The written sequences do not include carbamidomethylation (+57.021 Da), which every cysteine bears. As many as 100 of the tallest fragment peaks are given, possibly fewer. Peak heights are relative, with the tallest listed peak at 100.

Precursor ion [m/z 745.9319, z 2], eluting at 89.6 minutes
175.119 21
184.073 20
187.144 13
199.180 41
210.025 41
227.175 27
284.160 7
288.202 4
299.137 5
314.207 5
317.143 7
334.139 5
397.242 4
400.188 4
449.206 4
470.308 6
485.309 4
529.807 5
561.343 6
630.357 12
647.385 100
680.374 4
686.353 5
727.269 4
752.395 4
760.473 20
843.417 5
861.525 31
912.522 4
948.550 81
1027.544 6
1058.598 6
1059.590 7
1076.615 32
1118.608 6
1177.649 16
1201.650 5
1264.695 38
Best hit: LLSTQSTIPYVLR - 99%
Modifications: none
Precursor error: -0.8 ppm
Bonds covered: 9 of 12
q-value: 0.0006
Source protein: Fibrinogen gamma chain (fgg, A0A1S3RF10)
Location: 254-266
Protein's organism: Salmo salar
Neutral mass: 1489.849 Da
Order not fixed by the main ion series: P9-V11
Ions assigned: y5 (647.385); y8 (948.550); a2 (199.180); y11 (1264.695); y9 (1076.615); y7 (861.525); b2 (227.175); y1 (175.119); y6 (760.473); y10 (1177.649); b6 (630.357); y9-17 (1059.590); int(STQ) (317.143); y9-18 (1058.598); int(STQ-18) (299.137); b3 (314.207); y9-18(2+) (529.807); y2 (288.202); b4-18 (397.242); y12-18(2+) (680.374)

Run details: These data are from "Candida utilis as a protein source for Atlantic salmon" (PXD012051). Organism of origin: Salmo salar. The sample: material: blood plasma. Protein cleavage by trypsin. Instrument = Q Exactive.